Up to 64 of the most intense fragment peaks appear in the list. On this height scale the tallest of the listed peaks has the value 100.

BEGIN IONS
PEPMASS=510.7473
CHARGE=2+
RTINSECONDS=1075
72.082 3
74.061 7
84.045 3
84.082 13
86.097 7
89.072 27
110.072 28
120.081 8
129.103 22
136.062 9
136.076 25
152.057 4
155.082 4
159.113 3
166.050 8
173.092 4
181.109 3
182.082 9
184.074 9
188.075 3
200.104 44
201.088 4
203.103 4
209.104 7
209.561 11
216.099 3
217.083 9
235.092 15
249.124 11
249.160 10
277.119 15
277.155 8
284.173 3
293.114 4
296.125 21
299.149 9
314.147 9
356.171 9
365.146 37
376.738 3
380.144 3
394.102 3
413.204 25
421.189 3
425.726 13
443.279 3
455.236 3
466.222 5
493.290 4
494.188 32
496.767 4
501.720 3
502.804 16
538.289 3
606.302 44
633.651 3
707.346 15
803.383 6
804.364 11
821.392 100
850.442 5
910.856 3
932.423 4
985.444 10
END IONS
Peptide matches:
* AQNTPRGNY	99%
Modifications: none; Elemental formula: C42H65N15O15; Error: +1.6 ppm; Bonds covered: 5 of 8; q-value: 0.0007; From protein: Protein virilizer homolog (VIRMA, Q69YN4); Position in protein: 1729-1737; Species: Homo sapiens; Residues whose order the peaks leave open: A1-Q2, P5-G7
Ions assigned: y7 at 821.392, b2 at 200.104, y5 at 606.302, immonium Y at 136.076, y2 at 296.125, y6 at 707.346, y7-NH3 at 804.364, b3 at 314.147, y1 at 182.082, immonium T at 74.061, y7-H2O at 803.383, y8-H2O^2 at 466.222, y8-NH3 at 932.423, immonium Q-NH3 at 84.045

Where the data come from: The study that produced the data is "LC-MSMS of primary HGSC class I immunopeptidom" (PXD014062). The biological source of the sample is Homo sapiens. Experimental condition: material: ovarian tumor tissue; clinical group: high-grade serous ovarian carcinoma; extract: MHC class I immunoprecipitated peptides (W6/32). No protease was added before measurement. Data acquired on Q Exactive HF.